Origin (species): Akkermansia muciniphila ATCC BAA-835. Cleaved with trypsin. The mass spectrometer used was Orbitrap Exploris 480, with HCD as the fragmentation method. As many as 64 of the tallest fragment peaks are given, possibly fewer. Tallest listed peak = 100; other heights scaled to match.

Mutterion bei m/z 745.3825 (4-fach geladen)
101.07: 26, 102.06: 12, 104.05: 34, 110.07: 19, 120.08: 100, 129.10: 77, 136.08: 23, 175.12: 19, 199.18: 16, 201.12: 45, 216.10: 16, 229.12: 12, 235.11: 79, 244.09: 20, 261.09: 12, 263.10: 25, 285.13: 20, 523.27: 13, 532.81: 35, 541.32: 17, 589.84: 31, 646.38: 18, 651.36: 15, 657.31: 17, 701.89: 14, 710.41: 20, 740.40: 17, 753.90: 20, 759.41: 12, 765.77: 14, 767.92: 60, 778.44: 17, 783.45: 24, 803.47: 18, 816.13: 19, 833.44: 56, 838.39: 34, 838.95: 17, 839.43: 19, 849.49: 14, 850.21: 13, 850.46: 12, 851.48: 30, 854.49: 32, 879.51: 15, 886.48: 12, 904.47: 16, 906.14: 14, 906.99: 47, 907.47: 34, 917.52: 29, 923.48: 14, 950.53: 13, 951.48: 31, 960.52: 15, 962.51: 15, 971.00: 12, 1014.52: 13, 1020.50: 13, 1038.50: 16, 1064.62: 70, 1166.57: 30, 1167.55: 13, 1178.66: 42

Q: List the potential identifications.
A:
- DFFGRSQLSQFMDQINPLAELTHKR [almost certain]

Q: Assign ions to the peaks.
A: y1 175.12; y4 541.32; y6 783.45; y7 854.49; y9 1064.62; y9^2 532.81; y10 1178.66; y10^2 589.84; y11^2 646.38; y12^2 710.41; y13^2 767.92; y14^2 833.44; y15^2 906.99; y16^2 971.00; y17^2 1014.52; y23^3 906.14; b2 263.10; b7 838.39; b8 951.48; b9 1038.50; b10 1166.57; b11^2 657.31; y8-NH3 950.53; y12-NH3^2 701.89; y13-NH3^2 759.41; b9-H2O 1020.50; a2 235.11; a8 923.48; internal LS 201.12; internal SQ 216.10; internal DQ 244.09; Imm-Q 101.07; Imm-E 102.06; Imm-M 104.05; Imm-H 110.07; Imm-F 120.08

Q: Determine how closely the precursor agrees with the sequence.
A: Theoretical m/z = 745.3790, thus error = +4.7 ppm.

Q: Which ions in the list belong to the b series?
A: b2, b7, b8, b9, b10 and b11.

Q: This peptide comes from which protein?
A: DNA-directed RNA polymerase subunit beta (rpoB, B2UQY2), residues 438 to 462.

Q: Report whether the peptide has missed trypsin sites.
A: 2, on the C-terminal side of R5 and K24.